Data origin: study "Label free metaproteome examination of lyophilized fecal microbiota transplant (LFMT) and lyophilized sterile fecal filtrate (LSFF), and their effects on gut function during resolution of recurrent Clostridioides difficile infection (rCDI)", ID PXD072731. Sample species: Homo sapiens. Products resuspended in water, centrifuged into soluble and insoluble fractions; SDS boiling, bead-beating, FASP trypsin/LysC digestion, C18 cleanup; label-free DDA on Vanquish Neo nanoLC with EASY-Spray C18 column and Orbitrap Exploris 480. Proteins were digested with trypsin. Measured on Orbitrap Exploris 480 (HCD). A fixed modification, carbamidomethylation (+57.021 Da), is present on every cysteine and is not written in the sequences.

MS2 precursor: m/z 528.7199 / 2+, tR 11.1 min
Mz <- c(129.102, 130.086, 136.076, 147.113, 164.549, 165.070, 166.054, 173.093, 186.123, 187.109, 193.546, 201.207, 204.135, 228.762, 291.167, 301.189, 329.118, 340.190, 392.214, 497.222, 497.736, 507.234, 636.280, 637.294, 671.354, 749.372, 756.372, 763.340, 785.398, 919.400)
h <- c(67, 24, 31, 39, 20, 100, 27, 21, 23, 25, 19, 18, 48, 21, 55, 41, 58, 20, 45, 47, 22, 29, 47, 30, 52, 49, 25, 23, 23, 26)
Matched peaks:
129.102: y1-H2O+
130.086: y1-NH3+
147.113: y1+
186.123: y2-H2O+
187.109: y2-NH3+
204.135: y2+
291.167: y3+
392.214: y4+
507.234: y5+
636.280: y6+
749.372: y7+
Candidate sequences: {"M[Oxidation]CIEDTSGK": "99%"}
Calculated monoisotopic mass: 1055.4263 Da
Explained intensity: 42%
Bond coverage: 7 of 8
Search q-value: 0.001
Protein match: Sucrase-isomaltase, intestinal (SI, P14410)
Specificity: one end was not made by the enzyme